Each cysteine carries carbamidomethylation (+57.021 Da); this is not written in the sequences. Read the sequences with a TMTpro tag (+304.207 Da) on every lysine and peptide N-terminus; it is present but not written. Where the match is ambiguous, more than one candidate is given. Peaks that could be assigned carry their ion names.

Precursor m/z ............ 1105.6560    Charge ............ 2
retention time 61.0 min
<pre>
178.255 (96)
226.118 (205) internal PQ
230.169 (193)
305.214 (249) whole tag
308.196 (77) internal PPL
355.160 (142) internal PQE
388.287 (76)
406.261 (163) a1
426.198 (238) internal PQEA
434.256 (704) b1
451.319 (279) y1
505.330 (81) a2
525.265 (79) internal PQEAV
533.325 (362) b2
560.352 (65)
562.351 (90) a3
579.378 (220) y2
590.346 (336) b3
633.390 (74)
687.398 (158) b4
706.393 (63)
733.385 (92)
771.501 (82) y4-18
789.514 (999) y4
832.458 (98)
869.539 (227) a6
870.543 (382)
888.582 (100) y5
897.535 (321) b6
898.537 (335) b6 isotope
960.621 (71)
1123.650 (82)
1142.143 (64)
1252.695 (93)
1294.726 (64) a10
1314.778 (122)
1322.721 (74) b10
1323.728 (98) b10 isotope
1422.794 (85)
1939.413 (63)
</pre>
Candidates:
  EVGPPLPQEAVPLQK (high)
Chemical formula: C89[13C]14H170N20[15N]4O28
Precursor mass error: +0.3 ppm
Backbone bonds with an ion: 9 of 14
Neutral mass: 2209.297 Da
Order not fixed by the main ion series: P5-L6, P7-A10, P12-L13

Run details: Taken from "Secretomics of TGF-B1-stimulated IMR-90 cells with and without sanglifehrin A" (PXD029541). Sample: Homo sapiens. Sample details: strain: IMR-90; material: lung fibroblast culture supernatant (secretome); method: TMT multiplexed, Orbitrap Fusion Lumos; extract: tryptic peptides. Proteolysis was carried out with trypsin.